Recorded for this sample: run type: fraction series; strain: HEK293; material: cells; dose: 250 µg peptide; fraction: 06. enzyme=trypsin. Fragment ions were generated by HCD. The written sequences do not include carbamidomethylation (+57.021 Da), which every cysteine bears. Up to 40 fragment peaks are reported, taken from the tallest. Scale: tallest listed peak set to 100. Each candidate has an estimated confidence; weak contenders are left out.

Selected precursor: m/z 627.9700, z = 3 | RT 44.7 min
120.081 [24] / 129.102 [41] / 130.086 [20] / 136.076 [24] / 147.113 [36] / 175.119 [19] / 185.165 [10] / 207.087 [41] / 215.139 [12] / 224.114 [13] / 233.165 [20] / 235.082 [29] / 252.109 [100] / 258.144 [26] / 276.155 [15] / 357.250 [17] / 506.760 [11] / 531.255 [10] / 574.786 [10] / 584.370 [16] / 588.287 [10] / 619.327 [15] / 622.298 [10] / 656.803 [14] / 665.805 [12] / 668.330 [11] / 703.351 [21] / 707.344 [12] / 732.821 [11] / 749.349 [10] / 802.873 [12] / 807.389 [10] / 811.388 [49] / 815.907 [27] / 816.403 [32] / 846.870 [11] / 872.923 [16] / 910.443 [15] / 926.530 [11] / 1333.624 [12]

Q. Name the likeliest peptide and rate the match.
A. HNPTVTGHQEQTYLQ[Deamidated]K
Confidence in the match: firm

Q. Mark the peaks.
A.
ion	m/z
b2	252.109
y1-H2O	129.102
y1	147.113
y14++ 13C	816.403
b2-NH3	235.082
y14++	815.907
y2-H2O	258.144
Y immonium	136.076
y1-NH3	130.086
y15++	872.923
y7	910.443
y2	276.155
b12-H2O++	656.803
a2	224.114
b7	707.344
b12++	665.805
y11	1333.624
prec-NH3+++	622.298
y9++	588.287
y14-NH3++	807.389

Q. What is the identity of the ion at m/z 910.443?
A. mz=910.443; ion=y7; description=the last 7 residues (EQTYLQK), charge 1+